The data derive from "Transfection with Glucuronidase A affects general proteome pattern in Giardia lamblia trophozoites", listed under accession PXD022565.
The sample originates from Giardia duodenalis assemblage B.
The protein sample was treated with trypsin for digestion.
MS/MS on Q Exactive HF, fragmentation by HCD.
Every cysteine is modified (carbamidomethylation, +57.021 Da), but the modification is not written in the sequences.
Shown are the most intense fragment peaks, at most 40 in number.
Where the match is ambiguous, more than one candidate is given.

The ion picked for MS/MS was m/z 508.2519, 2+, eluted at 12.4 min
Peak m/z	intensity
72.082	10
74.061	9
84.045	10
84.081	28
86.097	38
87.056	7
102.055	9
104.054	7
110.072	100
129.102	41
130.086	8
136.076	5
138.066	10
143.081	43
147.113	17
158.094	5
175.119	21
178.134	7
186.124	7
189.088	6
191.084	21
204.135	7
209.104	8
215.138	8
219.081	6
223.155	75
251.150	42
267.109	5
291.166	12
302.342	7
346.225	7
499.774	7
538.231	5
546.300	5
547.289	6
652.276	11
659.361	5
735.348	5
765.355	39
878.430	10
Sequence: HILNSCSGK, probability 99%
PTMs: only the fixed ones
Formula: C41H70N14O14S
Precursor error: -2.4 ppm
Cleavages seen: 7 of 8
Protein match: Putative Alanine aminotransferase (QR46_4462, A0A132NNI4)
Location: 92-100
Protein's organism: Giardia duodenalis
Order not shown by the fragments: S5-C6
Fragment ions: {"imm(K-NH3)": 84.081, "imm(L/I)": 86.097, "imm(N)": 87.056, "imm(H)": 110.072, "y1-H2O": 129.102, "y1-NH3": 130.086, "y1": 147.113, "y2-H2O": 186.124, "y2": 204.135, "a2": 223.155, "b2": 251.150, "y3": 291.166, "b3-H2O": 346.225, "y5": 538.231, "y6": 652.276, "y7": 765.355, "y8": 878.430}